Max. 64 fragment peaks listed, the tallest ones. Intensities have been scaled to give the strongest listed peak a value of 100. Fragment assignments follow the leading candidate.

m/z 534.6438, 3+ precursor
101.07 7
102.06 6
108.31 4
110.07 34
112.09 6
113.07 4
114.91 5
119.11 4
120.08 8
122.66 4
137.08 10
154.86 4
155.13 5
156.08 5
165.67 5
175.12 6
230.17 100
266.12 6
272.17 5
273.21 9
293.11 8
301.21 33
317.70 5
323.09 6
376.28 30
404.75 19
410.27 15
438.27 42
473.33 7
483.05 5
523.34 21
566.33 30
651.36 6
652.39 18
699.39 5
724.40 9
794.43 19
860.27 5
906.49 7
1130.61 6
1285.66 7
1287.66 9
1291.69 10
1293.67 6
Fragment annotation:
376.28 y1 +K[TMT6plex]
523.34 y2 +F
652.39 y3 +E
404.75 y4++ +R
651.36 y8++
301.21 b1 +[TMT6plex]-A
438.27 b2 +H
566.33 b3 +Q
794.43 b5 +ID
906.49 y5-NH3
273.21 a1
410.27 a2
266.12 int. HQ
101.07 immonium Q
102.06 immonium E
110.07 immonium H
112.09 immonium R-NH3
120.08 immonium F
230.17 tag ion
Proposed peptides:
* [TMT6plex]-AHQIDREFK[TMT6plex], probability 99%
Modified residues: a TMT 6/10/11-plex tag on the N-terminus and a TMT 6/10/11-plex tag on K9; Calculated monoisotopic mass: 1600.9091 Da; Precursor error: +0.3 ppm; Explained intensity: 74%; Bond coverage: 7 of 8; Organism: Homo sapiens

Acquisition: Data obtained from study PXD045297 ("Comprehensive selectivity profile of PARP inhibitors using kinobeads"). This sample is of Homo sapiens origin. The sample: material: lysate mix of HEK293, K-562, HepG2 cells and placenta; method: kinobeads pull-down, TMT labelled. Proteolytic enzyme: trypsin.